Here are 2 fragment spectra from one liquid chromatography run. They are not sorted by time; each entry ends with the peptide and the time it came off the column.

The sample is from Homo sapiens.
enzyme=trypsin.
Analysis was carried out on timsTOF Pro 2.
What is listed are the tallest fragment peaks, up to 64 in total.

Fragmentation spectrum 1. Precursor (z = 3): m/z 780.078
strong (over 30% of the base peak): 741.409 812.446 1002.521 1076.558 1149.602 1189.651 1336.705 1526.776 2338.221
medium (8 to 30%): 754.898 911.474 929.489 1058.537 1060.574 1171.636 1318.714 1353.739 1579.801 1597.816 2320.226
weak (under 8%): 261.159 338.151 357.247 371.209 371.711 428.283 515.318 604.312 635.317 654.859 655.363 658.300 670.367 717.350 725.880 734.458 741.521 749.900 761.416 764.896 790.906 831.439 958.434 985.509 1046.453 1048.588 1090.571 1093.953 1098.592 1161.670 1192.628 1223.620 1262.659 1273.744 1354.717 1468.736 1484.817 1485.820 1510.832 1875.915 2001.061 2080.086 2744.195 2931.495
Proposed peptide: ESKKEDLVFIFW[Trp->Kynurenin]APESAPLK (90%)
Peak annotations:
y3+: 357.247
y4+: 428.283
y5+: 515.318
y7+: 741.409
y7++: 371.209
y8+: 812.446
y9+: 1002.521
y10+: 1149.602
y11+: 1262.659
y13++: 754.898
b8+: 929.489
b9+: 1076.558
b10+: 1189.651
b11+: 1336.705
b12+: 1526.776
b13+: 1597.816
b8-H2O+: 911.474
b9-H2O+: 1058.537
b10-H2O+: 1171.636
b11-H2O+: 1318.714
b13-H2O+: 1579.801
b13-NH3++: 790.906
parent+: 2338.221
int FI: 261.159
tR = 113.4 min

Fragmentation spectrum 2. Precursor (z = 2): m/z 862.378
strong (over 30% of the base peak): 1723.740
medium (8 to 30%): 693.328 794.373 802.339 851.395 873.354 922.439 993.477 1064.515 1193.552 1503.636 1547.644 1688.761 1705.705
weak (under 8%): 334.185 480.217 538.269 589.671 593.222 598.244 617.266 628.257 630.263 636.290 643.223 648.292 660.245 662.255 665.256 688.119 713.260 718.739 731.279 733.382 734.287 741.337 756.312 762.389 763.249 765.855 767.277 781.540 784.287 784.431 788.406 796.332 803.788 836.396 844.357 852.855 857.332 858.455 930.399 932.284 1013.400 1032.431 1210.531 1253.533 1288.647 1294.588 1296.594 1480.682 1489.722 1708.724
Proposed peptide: NEEGTEAAAGTGGVM[Oxidation]TGR (99%)
Peak annotations:
y4+: 480.217
y7+: 693.328
y8+: 794.373
y9+: 851.395
y10+: 922.439
y11+: 993.477
y12+: 1064.515
y13+: 1193.552
y14+: 1294.588
y16+: 1480.682
b6+: 660.245
b7+: 731.279
b9+: 873.354
b6-NH3+: 643.223
b7-H2O+: 713.260
b11-H2O+: 1013.400
parent+: 1723.740
tR = 21.3 min